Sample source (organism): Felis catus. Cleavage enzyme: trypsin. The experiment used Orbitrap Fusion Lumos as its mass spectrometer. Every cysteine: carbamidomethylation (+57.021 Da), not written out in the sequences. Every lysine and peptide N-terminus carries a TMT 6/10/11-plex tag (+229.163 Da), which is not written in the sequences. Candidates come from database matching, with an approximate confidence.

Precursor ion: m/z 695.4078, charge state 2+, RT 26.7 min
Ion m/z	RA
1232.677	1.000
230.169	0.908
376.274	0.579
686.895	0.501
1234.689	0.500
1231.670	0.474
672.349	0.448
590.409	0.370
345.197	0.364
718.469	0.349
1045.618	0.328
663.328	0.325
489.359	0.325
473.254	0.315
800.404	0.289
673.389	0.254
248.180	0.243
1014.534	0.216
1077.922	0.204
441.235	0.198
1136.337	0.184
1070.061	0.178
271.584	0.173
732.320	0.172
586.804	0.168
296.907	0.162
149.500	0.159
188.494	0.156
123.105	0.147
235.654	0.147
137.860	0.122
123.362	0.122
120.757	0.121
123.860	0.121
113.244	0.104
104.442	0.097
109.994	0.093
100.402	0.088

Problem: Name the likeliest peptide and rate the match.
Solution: DQAQQTLK, 99%

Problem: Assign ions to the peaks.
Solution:
376.274	y1
489.359	y2
590.409	y3
718.469	y4
1045.618	y7
345.197	b1
473.254	b2
672.349	b4
800.404	b5
1014.534	b7
686.895	precursor-NH3++
230.169	cleaved tag

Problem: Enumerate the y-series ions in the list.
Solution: y1, y2, y3, y4 and y7.

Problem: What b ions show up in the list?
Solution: b1, b2, b4, b5 and b7.